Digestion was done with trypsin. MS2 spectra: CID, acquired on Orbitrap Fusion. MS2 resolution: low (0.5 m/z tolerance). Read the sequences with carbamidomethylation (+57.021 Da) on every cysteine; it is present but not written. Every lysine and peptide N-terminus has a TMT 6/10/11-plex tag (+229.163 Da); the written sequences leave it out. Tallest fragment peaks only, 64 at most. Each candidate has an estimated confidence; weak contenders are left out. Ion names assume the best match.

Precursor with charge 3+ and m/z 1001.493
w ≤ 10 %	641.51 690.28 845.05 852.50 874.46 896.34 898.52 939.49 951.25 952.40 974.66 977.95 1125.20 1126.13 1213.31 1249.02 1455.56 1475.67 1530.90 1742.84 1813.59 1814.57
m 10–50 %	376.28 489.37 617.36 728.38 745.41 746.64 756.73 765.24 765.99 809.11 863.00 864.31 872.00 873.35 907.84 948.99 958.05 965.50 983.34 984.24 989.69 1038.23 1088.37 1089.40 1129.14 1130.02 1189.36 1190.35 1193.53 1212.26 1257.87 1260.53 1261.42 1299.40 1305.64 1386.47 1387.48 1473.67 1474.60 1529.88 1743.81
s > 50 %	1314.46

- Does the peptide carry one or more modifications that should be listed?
  No, none.

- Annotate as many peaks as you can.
  376.28 y1 | 489.37 y2 | 617.36 y3 | 690.28 b4 | 728.38 y4-17 or b13-18^2 | 745.41 y4 | 765.24 y12^2 | 809.11 y13^2 | 852.50 y14^2 | 863.00 b16-18^2 | 864.31 b6 | 872.00 b16^2 | 873.35 y5 | 874.46 y5+i | 896.34 y15^2 | 898.52 b17-18^2 | 907.84 b17^2 | 939.49 y16^2 | 948.99 b18-18^2 | 951.25 b7 | 958.05 b18^2 | 983.34 y17^2 | 1038.23 b8 | 1088.37 y7 | 1089.40 y7+i | 1189.36 y8 | 1190.35 y8+i | 1193.53 b22^2 | 1212.26 b10 | 1213.31 b10+i | 1257.87 b23^2 | 1260.53 y9 | 1261.42 y9+i | 1299.40 b11 | 1314.46 b24^2 | 1386.47 b12 | 1387.48 b12+i | 1455.56 b13-18 | 1473.67 b13 | 1474.60 b13+i | 1529.88 y12 | 1530.90 y12+i | 1742.84 b16 | 1743.81 b16+i | 1813.59 b17 | 1814.57 b17+i

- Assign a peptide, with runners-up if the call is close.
  MAEESSSSSSSSSPTAATSQQQQLK
Match probability: 0.99
Alternative assignments: nothing close

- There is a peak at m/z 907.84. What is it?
  Peak at m/z 907.84, assigned b17^2: the first 17 residues (MAEESSSSSSSSSPTAA), charge 2+.

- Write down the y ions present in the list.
  y1, y2, y3, y4, y5, y7, y8, y9, y12, y13, y14, y15, y16 and y17.

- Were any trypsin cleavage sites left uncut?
  Zero missed sites.

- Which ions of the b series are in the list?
  b4, b6, b7, b8, b10, b11, b12, b13, b16, b17, b18, b22, b23 and b24.